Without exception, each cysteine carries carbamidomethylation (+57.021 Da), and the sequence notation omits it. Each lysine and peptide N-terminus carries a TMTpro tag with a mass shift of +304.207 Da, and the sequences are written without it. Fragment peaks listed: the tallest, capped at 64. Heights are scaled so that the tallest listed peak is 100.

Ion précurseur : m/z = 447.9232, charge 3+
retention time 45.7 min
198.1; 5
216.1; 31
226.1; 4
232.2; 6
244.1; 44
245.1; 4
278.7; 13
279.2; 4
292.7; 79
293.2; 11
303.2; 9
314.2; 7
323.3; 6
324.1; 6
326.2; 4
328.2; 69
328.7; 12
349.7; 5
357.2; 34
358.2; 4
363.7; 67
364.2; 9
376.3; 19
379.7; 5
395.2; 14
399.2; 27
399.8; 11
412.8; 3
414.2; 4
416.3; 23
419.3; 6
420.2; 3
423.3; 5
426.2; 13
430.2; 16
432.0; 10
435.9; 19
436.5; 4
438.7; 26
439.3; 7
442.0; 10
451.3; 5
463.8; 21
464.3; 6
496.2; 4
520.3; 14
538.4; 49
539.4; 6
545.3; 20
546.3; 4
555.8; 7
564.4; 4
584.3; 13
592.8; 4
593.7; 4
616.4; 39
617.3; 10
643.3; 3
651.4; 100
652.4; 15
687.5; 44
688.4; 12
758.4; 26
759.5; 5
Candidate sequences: {"AAHAAAELAGR": "99%"}
Mods: only the fixed ones; Calculated mass: 1340.7485 Da; Matched intensity: 49%; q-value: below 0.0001; Source protein: Alcohol dehydrogenase, zinc-binding (KY5_3506c, A0A291QAP5); Species: Streptomyces formicae; Observed mass: 1340.748 Da
Ion assignments:
198.1; 5 = none
216.1; 31 = none
226.1; 4 = none
232.2; 6 = y2
244.1; 44 = none
245.1; 4 = none
278.7; 13 = none
279.2; 4 = none
292.7; 79 = b3^2
293.2; 11 = none
303.2; 9 = y3
314.2; 7 = none
323.3; 6 = none
324.1; 6 = none
326.2; 4 = none
328.2; 69 = b4^2
328.7; 12 = none
349.7; 5 = none
357.2; 34 = none
358.2; 4 = none
363.7; 67 = b5^2
364.2; 9 = none
376.3; 19 = b1
379.7; 5 = y8^2
395.2; 14 = none
399.2; 27 = b6^2 or y4-NH3
399.8; 11 = none
412.8; 3 = none
414.2; 4 = none
416.3; 23 = y4
419.3; 6 = a2
420.2; 3 = none
423.3; 5 = none
426.2; 13 = none
430.2; 16 = none
432.0; 10 = none
435.9; 19 = none
436.5; 4 = none
438.7; 26 = none
439.3; 7 = none
442.0; 10 = precursor-H2O^3
451.3; 5 = none
463.8; 21 = b7^2
464.3; 6 = none
496.2; 4 = none
520.3; 14 = b8^2
538.4; 49 = none
539.4; 6 = none
545.3; 20 = y5
546.3; 4 = y5+i
555.8; 7 = none
564.4; 4 = none
584.3; 13 = b3 or b10^2
592.8; 4 = none
593.7; 4 = none
616.4; 39 = y6
617.3; 10 = y6+i
643.3; 3 = none
651.4; 100 = none
652.4; 15 = none
687.5; 44 = y7
688.4; 12 = y7+i
758.4; 26 = y8
759.5; 5 = y8+i

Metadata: Species: Streptomyces formicae. Experimental condition: material: whole-cell biomass; medium: SFM agar; time: 5 days growth. The digest was prepared with trypsin. Instrument = Orbitrap Eclipse; fragmentation = CID. Fragment tolerance: 0.5 m/z.